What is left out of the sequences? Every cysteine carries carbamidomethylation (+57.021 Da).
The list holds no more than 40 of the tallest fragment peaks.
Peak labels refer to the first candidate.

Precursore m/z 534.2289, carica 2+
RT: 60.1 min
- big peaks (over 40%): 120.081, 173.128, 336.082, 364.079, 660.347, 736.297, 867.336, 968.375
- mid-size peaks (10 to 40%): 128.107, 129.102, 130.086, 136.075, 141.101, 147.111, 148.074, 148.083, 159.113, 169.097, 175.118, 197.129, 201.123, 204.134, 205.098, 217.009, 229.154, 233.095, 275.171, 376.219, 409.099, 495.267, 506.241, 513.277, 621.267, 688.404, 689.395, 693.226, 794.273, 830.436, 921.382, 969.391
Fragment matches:
175.12  y1 +R
506.24  y4 +AME
621.27  y5 +D
736.30  y6 +D
867.34  y7 +M
968.38  y8 +T
201.12  b2 +VT
173.13  a2
Match: VTMDDAMER - almost certain, 99%
Calculated monoisotopic mass: 1066.4423 Da
Error: +0.9 ppm
Source protein: Sterol-4-alpha-carboxylate 3-dehydrogenase, decarboxylating (NSDHL, Q15738)
Measured neutral mass: 1066.443 Da
Termini: one end was not made by the enzyme

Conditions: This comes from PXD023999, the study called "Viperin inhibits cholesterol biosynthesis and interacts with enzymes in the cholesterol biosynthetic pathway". The sample is from Homo sapiens. Sample conditions: strain: HEK293T; material: cells; genotype: 3x-FLAG-viperin overexpression; treatment: anti-FLAG pull-down; extract: anti-FLAG immunoprecipitation. Proteolytic enzyme: trypsin. Fragment spectra were generated by HCD and measured on Orbitrap Fusion.